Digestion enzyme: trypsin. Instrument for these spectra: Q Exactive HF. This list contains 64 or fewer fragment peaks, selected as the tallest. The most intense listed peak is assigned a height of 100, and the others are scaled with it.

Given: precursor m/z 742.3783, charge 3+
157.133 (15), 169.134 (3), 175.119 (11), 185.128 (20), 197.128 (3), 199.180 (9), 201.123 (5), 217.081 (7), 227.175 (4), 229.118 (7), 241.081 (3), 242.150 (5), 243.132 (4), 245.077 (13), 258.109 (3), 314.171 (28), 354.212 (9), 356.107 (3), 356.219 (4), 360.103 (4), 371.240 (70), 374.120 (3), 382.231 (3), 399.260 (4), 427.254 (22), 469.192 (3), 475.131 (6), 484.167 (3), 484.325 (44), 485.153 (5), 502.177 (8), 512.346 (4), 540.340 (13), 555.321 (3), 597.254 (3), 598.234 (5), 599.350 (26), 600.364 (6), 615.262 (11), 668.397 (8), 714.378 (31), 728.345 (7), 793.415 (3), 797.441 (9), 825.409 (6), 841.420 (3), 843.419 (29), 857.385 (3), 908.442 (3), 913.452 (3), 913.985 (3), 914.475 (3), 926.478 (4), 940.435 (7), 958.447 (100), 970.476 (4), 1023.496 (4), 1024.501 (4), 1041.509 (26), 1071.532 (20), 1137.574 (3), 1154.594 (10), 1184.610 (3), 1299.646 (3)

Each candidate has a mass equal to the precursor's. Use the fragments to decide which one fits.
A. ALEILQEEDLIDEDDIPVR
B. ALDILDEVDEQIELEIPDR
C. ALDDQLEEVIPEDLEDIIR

A
Matching b and y ions: 19 for A, 2 for B and 2 for C.

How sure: almost certain, 99%
Interpreted peaks: 175.119 is y(1)+; 371.240 is y(3)+; 484.325 is y(4)+; 599.350 is y(5)+; 714.378 is y(6)+; 843.419 is y(7)+; 958.447 is y(8)+; 1071.532 is y(9)+; 1184.610 is y(10)+; 1299.646 is y(11)+; 185.128 is b(2)+; 314.171 is b(3)+; 427.254 is b(4)+; 540.340 is b(5)+; 668.397 is b(6)+; 797.441 is b(7)+; 926.478 is b(8)+; 1041.509 is b(9)+; 1154.594 is b(10)+; 354.212 is y(3)-NH3+; 825.409 is y(7)-H2O+; 940.435 is y(8)-H2O+; 1023.496 is b(9)-H2O+; 1137.574 is b(10)-NH3+; 157.133 is a(2)+; 399.260 is a(4)+; 512.346 is a(5)+; 169.134 is internal-PV-CO; 197.128 is internal-PV; 199.180 is internal-IL-CO; 201.123 is internal-DL-CO; 217.081 is internal-ED-CO; 227.175 is internal-IL; 229.118 is internal-DL; 242.150 is internal-LQ; 243.132 is internal-LE; 245.077 is internal-ED; 258.109 is internal-QE; 356.107 is internal-EED-H2O; 356.219 is internal-LEI; 360.103 is internal-DED; 374.120 is internal-EED; 475.131 is internal-DEDD; 502.177 is internal-QEED; 1024.501 is b(9)-H2O+ M+1